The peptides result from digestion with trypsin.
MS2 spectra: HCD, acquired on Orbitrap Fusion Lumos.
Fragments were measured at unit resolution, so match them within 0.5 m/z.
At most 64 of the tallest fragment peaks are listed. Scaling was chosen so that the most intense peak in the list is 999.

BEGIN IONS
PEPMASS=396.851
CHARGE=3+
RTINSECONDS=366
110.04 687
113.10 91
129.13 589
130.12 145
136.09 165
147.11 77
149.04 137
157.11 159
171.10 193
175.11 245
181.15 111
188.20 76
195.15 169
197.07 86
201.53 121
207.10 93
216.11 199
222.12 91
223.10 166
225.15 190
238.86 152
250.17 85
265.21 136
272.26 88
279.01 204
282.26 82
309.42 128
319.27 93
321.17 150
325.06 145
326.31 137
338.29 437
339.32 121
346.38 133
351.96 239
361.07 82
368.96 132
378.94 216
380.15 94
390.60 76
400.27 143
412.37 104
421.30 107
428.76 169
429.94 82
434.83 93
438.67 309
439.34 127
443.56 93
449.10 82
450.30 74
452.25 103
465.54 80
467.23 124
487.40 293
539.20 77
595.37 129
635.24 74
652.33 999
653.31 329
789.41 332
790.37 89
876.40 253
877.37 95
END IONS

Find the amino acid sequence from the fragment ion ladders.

Precursor (3+) at m/z 396.851: neutral mass 1187.531 Da.

The y series is read from the C-terminus and starts from water plus a proton (19.018):
y1 175.11: +156.09 = R
y2 338.29: +163.18 = Y
y3 467.23: +128.94 = E
y4 595.37: +128.14 = K/Q
y5 652.33: +56.96 = G
y6 789.41: +137.08 = H
y7 876.40: +86.99 = S
Going from the last y ion to the whole peptide (MH+): 312.14 = tentatively R + R

The b series is read from the N-terminus and starts from a proton (1.007):
b2 216.11: +215.10 = a gap that may be K/Q + S, or N + T (this step gives no order)
b4 400.27: +184.16 = a gap that may be A + L/I, or P + S (this step gives no order)

Across the two ladders, b 216.11 to the complement of y 876.40: 97.04 = P

Combined: [215.10 Da]PSHG(K/Q)EYR. These steps give only the mass of each gap.

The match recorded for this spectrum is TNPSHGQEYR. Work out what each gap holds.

Gap 215.10 -> TN (215.091)
Its calculated mass is 1187.532 Da, and the precursor gives 1187.531.

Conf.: very high, 99%
Matched peaks: 175.11 y1 +R; 338.29 y2 +Y; 467.23 y3 +E; 595.37 y4 +Q; 652.33 y5 +G; 789.41 y6 +H; 876.40 y7 +S; 438.67 y7++; 487.40 y8++ +P; 216.11 b2 +TN; 400.27 b4 +PS; 321.17 y2-NH3; 635.24 y5-NH3; 188.20 a2; 157.11 y1-H2O or b3++; 110.04 immonium H; 136.09 immonium Y; 653.31 y5 13C; 790.37 y6 13C; 877.37 y7 13C